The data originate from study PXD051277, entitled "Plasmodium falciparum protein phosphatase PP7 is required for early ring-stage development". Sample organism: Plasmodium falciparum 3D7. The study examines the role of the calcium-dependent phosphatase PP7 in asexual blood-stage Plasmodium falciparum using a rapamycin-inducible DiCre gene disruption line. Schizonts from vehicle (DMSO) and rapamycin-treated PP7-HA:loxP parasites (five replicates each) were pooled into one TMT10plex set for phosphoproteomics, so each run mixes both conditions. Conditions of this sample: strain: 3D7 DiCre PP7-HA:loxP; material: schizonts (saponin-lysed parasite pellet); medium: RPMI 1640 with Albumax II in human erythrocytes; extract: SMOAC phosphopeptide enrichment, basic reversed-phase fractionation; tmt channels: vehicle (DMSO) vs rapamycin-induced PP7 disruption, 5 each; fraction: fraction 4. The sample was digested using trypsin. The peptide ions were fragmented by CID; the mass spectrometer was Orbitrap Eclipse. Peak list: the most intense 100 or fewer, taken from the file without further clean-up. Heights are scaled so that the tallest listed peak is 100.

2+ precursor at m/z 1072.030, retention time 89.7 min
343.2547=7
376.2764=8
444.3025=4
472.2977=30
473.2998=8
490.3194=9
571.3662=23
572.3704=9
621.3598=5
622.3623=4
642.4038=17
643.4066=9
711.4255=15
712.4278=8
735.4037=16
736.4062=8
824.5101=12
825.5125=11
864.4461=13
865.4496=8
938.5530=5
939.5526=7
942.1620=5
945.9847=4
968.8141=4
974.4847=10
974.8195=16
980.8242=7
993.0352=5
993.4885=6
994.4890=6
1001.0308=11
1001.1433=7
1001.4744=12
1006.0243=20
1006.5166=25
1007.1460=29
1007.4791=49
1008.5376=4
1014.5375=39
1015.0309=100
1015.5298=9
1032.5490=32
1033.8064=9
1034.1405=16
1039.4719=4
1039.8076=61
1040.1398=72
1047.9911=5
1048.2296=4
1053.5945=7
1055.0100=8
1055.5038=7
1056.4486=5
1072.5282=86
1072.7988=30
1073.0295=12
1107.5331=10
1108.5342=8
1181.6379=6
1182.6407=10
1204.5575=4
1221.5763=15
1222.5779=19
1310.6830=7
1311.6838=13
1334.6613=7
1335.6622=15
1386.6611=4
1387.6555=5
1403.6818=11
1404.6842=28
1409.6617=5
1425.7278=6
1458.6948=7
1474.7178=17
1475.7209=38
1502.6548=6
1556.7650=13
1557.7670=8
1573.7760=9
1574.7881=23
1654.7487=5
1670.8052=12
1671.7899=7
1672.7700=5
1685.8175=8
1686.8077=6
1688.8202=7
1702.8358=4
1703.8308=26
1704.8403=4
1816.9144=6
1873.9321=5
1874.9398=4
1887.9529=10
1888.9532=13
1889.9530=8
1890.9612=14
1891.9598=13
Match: (tmt)-IEVAS(ph)LNNEENMNK(tmt)
Probability: 0.99
PTMs: a TMT 6/10/11-plex tag on the N-terminus, phosphorylation on S5 and a TMT 6/10/11-plex tag on K14 | Calculated monoisotopic mass: 2142.0434 Da | Explained intensity: 26% | Protein match: Eukaryotic translation initiation factor 2-alpha kinase PK4 (PK4, C6KTB8) | Location: 933-946 | Species: Plasmodium falciparum | Measured neutral mass: 2142.045 Da
What each peak is:
  343.2547 b1
  376.2764 y1
  444.3025 a2
  472.2977 b2
  473.2998 b2 iso1
  490.3194 y2
  571.3662 b3
  572.3704 b3 iso1
  621.3598 y3
  622.3623 y3 iso1
  642.4038 b4
  643.4066 b4 iso1
  711.4255 b5-H3PO4
  712.4278 b5-H3PO4 iso1
  735.4037 y4
  736.4062 y4 iso1
  824.5101 b6-H3PO4
  825.5125 b6-H3PO4 iso1
  864.4461 y5
  865.4496 y5 iso1
  938.5530 b7-H3PO4
  993.4885 y6
  994.4890 y6 iso1
  1107.5331 y7
  1108.5342 y7 iso1
  1181.6379 b9-H3PO4
  1204.5575 y8-NH3
  1221.5763 y8
  1222.5779 y8 iso1
  1310.6830 b10-H3PO4
  1334.6613 y9
  1403.6818 y10-H3PO4
  1474.7178 y11-H3PO4
  1573.7760 y12-H3PO4
  1654.7487 y12-NH3
  1702.8358 y13-H3PO4